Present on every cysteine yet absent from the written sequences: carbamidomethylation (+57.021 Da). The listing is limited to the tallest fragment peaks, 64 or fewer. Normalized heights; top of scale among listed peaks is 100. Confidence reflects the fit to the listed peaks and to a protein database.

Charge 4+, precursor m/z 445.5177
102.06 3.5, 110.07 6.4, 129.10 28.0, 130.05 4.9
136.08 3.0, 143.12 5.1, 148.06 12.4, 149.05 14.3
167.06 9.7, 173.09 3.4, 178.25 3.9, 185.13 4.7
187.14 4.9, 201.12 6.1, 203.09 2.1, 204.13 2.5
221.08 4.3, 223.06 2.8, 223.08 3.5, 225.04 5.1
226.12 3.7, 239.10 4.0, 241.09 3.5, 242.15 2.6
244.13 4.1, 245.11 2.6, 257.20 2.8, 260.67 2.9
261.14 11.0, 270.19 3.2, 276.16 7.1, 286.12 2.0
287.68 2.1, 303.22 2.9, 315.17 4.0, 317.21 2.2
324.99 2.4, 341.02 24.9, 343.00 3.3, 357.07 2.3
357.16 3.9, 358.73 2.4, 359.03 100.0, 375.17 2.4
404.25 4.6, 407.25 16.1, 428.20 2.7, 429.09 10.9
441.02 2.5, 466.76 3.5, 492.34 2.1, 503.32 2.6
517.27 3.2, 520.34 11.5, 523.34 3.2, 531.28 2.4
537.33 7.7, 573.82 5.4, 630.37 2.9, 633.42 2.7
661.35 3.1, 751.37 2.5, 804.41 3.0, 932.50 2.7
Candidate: IRHLLTLKDDAVKKE
ID confidence: 0.99
Elemental formula: C79H139N23O23
Precursor error: +0.2 ppm
Explained intensity: 26%
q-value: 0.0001
Protein: Something about silencing protein 10 (UTP3, Q9NQZ2)
Residues: 322-336
Taxon: Homo sapiens
Precursor neutral mass: 1778.042 Da
Order taken from the database: I1-R2, T6-L7
Peak identities: b3+ (407.25), y1+ (148.06), b4+ (520.34), y2+ (276.16), imm H (110.07), y10++ (573.82), y1-H2O+ (130.05), y3+ (404.25), y8++ (466.76), imm E (102.06), b2+ (270.19), y7+ (804.41), b4++ (260.67), y11++ (630.37), b5+ (633.42), y8+ (932.50), y4+ (503.32), b3++ (204.13), precursor-H2O++++ (441.02), b6-H2O++ (358.73), b5++ (317.21), y5++ (287.68), a4+ (492.34)

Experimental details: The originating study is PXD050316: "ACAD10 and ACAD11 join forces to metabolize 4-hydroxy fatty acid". Source species: Homo sapiens. Sample details: material: cell lysate affinity pull-down; extract: anti-HA pull-down. Digestion was done with Glu-C. Instrument = Orbitrap Fusion Lumos; fragmentation = HCD.